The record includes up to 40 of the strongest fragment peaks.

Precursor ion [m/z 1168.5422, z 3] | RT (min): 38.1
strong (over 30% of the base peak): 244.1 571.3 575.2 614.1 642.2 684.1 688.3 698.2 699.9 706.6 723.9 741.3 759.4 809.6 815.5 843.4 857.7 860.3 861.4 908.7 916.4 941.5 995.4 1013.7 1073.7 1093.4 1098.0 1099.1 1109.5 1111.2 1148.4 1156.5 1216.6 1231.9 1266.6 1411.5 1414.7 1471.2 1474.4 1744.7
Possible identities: {"EGGGRNLGTPSEQESTAAAEDGSANASVTAIQDQGK": "90%"}
Theoretical neutral mass: 3502.6044 Da; Mass error: +0.1 ppm; Bond coverage: 9 of 35; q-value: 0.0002
Matched peaks: 860.3: y8 | 759.4: y7 | 575.2: y5 | 723.9: y15(2+) | 1111.2: y23(2+) | 741.3: b8 | 688.3: y6 | 642.2: b13(2+) | 571.3: b6 | 244.1: b3

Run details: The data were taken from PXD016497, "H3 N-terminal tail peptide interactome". The analysed material came from Xenopus laevis. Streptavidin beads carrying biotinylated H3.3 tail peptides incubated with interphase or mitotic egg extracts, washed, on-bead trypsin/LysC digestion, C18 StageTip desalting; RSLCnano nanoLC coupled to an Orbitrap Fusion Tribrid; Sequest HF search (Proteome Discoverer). Sample details: material: egg extract; extract: biotinylated H3.3 N-terminal tail peptide pull-down, streptavidin beads. The protease here was trypsin. These are HCD spectra. The fragment scans are low resolution (about ±0.5 m/z).